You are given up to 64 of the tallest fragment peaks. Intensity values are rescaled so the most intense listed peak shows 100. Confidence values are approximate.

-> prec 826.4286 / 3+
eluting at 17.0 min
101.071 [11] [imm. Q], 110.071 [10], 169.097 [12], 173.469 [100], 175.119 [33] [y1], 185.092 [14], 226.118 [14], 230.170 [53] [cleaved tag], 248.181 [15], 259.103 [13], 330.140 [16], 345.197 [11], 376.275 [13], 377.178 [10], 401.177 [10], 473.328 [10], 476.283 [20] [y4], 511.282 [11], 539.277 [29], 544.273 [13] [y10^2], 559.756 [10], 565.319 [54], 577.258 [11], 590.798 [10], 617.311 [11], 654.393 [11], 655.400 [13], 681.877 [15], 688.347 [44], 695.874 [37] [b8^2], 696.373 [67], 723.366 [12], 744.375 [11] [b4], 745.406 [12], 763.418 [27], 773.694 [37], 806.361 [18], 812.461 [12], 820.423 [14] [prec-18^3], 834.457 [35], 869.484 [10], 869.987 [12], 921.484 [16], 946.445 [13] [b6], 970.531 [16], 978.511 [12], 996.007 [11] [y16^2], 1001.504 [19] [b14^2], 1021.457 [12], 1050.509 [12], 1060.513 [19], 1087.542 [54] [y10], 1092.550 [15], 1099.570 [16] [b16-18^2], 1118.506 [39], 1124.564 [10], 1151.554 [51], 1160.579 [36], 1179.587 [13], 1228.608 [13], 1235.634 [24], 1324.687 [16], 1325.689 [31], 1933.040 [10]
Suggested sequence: (tmt)-QEQEMASK(tmt)PPSQSDITSR - very likely
Elemental formula: C97[13C]8H175N27[15N]2O37S | Monoisotopic mass: 2476.2633 Da | Precursor mass error: +0.3 ppm | Intensity explained: 22% | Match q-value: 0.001 | Protein match: Uncharacterized protein (CTHT_0046390, G0S9M1) | Taxon: Chaetomium thermophilum | Neutral mass: 2476.264 Da

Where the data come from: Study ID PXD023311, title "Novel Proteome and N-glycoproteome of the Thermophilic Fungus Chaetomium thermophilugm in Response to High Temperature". Sample: Thermochaetoides thermophila. Recorded for this sample: strain: CGMCC 3.17990; material: mycelium; medium: CCM medium; time: 3 days growth; temperature: 30, 50 and 55 °C mixed in one TMT set; fraction: 3. Proteins were cut into peptides with trypsin. Instrument = Q Exactive Plus; fragmentation = HCD.